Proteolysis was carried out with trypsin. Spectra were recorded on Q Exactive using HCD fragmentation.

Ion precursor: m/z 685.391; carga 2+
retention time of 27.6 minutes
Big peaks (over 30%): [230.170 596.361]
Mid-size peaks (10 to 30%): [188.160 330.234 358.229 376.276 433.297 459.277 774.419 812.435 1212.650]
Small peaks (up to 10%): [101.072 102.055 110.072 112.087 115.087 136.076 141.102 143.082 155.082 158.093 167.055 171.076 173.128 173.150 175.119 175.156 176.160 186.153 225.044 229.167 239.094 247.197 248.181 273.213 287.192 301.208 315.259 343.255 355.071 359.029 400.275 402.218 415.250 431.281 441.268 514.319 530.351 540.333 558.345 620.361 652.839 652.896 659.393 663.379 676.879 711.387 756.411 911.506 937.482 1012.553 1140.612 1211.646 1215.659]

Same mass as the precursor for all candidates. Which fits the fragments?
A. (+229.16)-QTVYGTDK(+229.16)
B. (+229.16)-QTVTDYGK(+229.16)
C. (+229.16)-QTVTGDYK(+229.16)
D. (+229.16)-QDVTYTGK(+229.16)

Choice B, (+229.16)-QTVTDYGK(+229.16). Ion types: b and y; matched: 7 for A, 13 for B, 9 for C and 5 for D.

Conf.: 0.99
Fragment matches: 101.072 (Imm-Q), 136.076 (Imm-Y), 230.170 (whole tag), 330.234 (a1), 358.229 (b1), 376.276 (y1), 431.281 (a2), 433.297 (y2), 441.268 (b2-H2O), 459.277 (b2), 530.351 (a3), 540.333 (b3-H2O), 558.345 (b3), 596.361 (y3), 659.393 (b4), 676.879 (precursor-NH3++), 711.387 (y4), 756.411 (b5-H2O), 774.419 (b5), 812.435 (y5), 911.506 (y6), 937.482 (b6), 1012.553 (y7)